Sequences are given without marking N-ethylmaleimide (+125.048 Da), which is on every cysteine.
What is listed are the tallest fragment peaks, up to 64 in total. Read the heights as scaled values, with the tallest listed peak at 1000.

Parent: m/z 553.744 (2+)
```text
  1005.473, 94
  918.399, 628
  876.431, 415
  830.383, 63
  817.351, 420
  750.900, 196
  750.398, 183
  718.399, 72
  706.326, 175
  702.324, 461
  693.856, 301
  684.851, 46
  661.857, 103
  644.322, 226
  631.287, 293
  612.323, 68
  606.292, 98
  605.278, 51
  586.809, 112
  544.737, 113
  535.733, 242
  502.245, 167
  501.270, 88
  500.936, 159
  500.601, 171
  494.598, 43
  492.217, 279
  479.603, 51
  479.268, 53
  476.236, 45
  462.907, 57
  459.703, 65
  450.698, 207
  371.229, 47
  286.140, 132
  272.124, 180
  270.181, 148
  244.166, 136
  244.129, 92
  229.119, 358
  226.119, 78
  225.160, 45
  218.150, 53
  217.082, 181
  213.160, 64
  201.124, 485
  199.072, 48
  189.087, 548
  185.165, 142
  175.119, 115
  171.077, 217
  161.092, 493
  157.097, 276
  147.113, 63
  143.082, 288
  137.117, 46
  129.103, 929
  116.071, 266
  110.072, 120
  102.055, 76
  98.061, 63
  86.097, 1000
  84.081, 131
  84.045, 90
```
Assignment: STTDAECVR
Probability: 0.99
Modifications: only the fixed ones
Molecular formula: C43H71N13O19S
Bonds covered: 6 of 8
Precursor neutral mass: 1105.473 Da
Residues the ladder does not order: S1-T2, C7-V8
Fragment matches: y1 175.119, y3 502.245, y4 631.287, y5 702.324, y6 817.351, y7 918.399, y7²⁺ 459.703, b2 189.087, y7-H2O²⁺ 450.698, b2-H2O 171.077, b3-H2O 272.124, a2 161.092, precursor-H2O²⁺ 544.737, imm. E-H2O 84.045, imm. E 102.055
Further peaks fit a co-eluting peptide: VEGLTEEEAK (2+), giving y1 147.113, y2 218.150, b2 229.119, b3 286.140, y4 476.236, y5 605.278, y6 706.326, y8 876.431, y9 1005.473

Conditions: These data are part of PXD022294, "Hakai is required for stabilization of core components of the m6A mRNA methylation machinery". Origin (species): Drosophila melanogaster. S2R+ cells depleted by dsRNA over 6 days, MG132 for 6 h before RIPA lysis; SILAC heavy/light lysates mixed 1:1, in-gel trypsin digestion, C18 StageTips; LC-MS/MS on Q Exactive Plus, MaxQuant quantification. Sample conditions: strain: S2R+; material: cells; silac mix: Hakai knockdown (heavy) vs lacZ control knockdown (light), forward. The proteins were cleaved with trypsin. Acquisition: HCD on Q Exactive Plus.